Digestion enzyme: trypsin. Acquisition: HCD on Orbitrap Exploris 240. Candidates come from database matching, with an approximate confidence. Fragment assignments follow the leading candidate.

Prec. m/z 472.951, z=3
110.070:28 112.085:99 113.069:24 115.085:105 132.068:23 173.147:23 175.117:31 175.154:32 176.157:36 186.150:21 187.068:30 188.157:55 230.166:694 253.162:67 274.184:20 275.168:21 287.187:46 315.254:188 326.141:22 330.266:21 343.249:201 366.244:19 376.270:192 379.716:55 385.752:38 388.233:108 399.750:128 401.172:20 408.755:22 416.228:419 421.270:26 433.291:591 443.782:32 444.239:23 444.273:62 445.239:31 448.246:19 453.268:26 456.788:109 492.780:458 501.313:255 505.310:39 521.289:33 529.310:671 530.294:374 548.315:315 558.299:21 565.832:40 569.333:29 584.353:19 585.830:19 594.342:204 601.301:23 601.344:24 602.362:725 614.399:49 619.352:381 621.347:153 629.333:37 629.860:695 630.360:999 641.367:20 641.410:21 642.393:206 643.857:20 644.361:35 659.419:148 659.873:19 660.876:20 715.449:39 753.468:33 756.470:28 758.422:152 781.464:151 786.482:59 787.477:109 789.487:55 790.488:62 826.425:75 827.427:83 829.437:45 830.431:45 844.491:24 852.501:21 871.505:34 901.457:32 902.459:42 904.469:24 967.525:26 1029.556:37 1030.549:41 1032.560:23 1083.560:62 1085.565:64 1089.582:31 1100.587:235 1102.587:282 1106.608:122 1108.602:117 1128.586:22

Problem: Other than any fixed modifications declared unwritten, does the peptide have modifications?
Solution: Yes, the peptide carries a TMT 6/10/11-plex tag on the N-terminus and a TMT 6/10/11-plex tag on K9.

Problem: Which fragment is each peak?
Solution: 376.270 = y1 +K(tmt), 433.291 = y2 +G, 548.315 = y3 +D, 619.352 = y4 +A, 388.233 = y5^2 +R, 501.313 = y7^2 +LL, 565.832 = y8^2 +E, 287.187 = b1 +(tmt)-G, 416.228 = b2 +E, 529.310 = b3 +L, 642.393 = b4 +L, 399.750 = b5^2 +R, 492.780 = b7^2 +AD, 521.289 = b8^2 +G, 601.344 = y4-H2O, 758.422 = y5-NH3, 379.716 = y5-NH3^2, 871.505 = y6-NH3, 781.464 = b5-NH3, 852.501 = b6-NH3, 967.525 = b7-NH3, 614.399 = a4, 112.085 = imm R-NH3, 230.166 = tag ion

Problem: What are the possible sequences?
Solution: (tmt)-GELLRADGK(tmt)
Probability: 0.99

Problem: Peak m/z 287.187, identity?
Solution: m/z 287.187 is labelled b1, which refers to the first residue (G), charge 1+.

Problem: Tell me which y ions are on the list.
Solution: y1, y2, y3, y4, y5, y7 and y8.

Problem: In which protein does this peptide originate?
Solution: Activating transcription factor 7-interacting protein 1 (Atf7ip, Q7TT18), residues 34 to 42.